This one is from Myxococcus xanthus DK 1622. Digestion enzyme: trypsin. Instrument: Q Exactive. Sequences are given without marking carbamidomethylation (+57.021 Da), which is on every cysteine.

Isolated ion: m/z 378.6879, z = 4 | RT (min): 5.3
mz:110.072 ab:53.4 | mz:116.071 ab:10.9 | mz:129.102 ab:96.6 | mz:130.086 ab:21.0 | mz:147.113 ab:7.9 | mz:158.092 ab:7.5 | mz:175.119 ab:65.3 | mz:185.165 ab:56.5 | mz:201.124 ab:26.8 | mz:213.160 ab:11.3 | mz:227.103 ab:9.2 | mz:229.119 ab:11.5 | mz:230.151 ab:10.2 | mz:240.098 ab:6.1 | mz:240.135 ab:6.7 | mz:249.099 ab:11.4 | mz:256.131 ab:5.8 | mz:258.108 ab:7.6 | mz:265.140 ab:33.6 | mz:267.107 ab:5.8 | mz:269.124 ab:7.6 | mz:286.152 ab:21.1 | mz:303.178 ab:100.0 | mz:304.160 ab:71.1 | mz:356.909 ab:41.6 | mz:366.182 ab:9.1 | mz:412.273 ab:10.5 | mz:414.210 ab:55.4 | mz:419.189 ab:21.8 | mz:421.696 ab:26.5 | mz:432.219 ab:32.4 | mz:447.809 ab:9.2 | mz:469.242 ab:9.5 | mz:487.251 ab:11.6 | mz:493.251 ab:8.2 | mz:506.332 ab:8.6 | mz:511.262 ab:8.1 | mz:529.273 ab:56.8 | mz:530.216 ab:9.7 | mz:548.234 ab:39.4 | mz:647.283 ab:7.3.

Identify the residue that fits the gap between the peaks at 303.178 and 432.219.
The gap amounts to 129.041; the matching residue is glutamate (E) at residue mass 129.043.

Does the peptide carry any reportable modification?
No modifications to list.

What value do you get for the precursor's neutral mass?
1510.722 Da, which is the difference m/z − 1.00728 multiplied by 4.

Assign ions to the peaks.
y2 303.178
y1 175.119
y4 529.273
a2 185.165
y3-18 414.210
immonium H 110.072
y4^2+ 265.140
y3 432.219
internal-VE-28 201.124
y2-17 286.152
internal-VE 229.119
internal-EH-18 249.099
b2 213.160
internal-PE 227.103
y4-18 511.262
internal-EQ 258.108
y1-17 158.092
b4^2+ 240.135
internal-EQ-18 240.098
internal-EH 267.107

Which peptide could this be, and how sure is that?
IVEHKDCTPEQR
Estimated confidence: 99%
Also possible: nothing close